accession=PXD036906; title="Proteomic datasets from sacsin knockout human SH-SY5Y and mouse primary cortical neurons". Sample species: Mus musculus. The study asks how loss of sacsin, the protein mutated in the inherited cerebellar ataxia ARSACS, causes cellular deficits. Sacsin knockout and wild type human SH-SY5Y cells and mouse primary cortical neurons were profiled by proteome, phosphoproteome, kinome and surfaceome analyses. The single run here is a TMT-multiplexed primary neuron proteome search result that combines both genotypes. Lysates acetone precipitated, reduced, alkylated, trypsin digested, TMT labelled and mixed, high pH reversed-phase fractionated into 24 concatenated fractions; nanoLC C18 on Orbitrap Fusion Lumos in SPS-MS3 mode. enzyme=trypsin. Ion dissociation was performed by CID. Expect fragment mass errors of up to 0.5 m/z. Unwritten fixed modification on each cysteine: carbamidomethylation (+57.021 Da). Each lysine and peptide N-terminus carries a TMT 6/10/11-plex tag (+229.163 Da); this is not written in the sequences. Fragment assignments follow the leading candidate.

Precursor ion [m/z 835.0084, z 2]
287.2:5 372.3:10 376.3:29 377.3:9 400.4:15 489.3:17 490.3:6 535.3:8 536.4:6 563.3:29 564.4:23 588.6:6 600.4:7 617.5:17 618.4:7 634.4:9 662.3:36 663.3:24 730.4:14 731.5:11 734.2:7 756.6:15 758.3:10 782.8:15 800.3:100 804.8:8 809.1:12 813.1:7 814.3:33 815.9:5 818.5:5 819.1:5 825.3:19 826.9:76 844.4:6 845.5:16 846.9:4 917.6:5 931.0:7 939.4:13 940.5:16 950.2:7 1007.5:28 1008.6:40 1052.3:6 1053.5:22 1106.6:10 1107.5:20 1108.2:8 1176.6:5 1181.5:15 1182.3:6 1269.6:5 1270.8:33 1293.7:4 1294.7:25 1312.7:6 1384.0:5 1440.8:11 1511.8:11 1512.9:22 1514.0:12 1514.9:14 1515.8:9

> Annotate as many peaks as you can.
* 376.3 = y1
* 489.3 = y2
* 617.5 = y3
* 730.4 = y4
* 844.4 = y5
* 1007.5 = y6
* 1106.6 = y7
* 1269.6 = y8
* 287.2 = b1
* 400.4 = b2
* 563.3 = b3
* 662.3 = b4
* 825.3 = b5
* 939.4 = b6
* 1052.3 = b7
* 1293.7 = b9
* 600.4 = y3-NH3
* 372.3 = a2
* 535.3 = a3
* 634.4 = a4
* 826.9 = precursor-NH3^2+
* 377.3 = y1 isotope
* 490.3 = y2 isotope
* 618.4 = y3 isotope

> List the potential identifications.
  GLYVYNLQLK, 0.99

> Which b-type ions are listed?
b1, b2, b3, b4, b5, b6, b7 and b9.

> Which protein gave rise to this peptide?
WD repeat-containing protein 41 (Wdr41, Q3UDP0), residues 303 to 312.

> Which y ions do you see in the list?
y1, y2, y3, y4, y5, y6, y7 and y8.

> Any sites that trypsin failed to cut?
None were missed.